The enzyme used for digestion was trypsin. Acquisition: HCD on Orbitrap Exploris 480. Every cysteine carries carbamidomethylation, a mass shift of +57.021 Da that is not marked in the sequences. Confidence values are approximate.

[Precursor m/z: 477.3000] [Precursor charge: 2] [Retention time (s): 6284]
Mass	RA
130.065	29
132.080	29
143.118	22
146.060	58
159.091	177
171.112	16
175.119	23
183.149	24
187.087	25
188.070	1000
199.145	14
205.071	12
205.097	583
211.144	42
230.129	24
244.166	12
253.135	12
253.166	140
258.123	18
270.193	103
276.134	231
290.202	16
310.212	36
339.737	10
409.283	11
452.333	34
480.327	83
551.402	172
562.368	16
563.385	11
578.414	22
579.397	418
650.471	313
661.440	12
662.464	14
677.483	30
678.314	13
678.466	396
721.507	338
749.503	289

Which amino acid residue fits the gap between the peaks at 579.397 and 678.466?
Delta = 99.069; match: valine (V) (residue mass 99.068).

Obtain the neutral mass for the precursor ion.
It is 952.585 Da, since (m/z − 1.00728) × 2 gives that value.

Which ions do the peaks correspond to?
205.097  y1
276.134  y2
270.193  b2
480.327  b4
579.397  b5
290.202  b5++
678.466  b6
339.737  b6++
749.503  b7
187.087  y1-H2O
258.123  y2-H2O
253.166  b2-NH3
562.368  b5-NH3
661.440  b6-NH3
452.333  a4
551.402  a5
650.471  a6
721.507  a7
143.118  int(VA-CO)
171.112  int(VA)
183.149  int(PI-CO)
199.145  int(VV)
211.144  int(PI)
310.212  int(PIV)
409.283  int(PIVV)
159.091  imm W

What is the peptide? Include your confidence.
LRPIVVAW [0.99]

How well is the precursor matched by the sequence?
Theory gives m/z 477.3002; the error is then -0.4 ppm.

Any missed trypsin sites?
Zero missed sites.

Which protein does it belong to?
Extra-cytoplasmic Solute Receptor protein (bug, Q1LR19), residues 220 to 227.

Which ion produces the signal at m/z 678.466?
Peak m/z 678.466 -> b6: the first 6 residues (LRPIVV), charge 1+.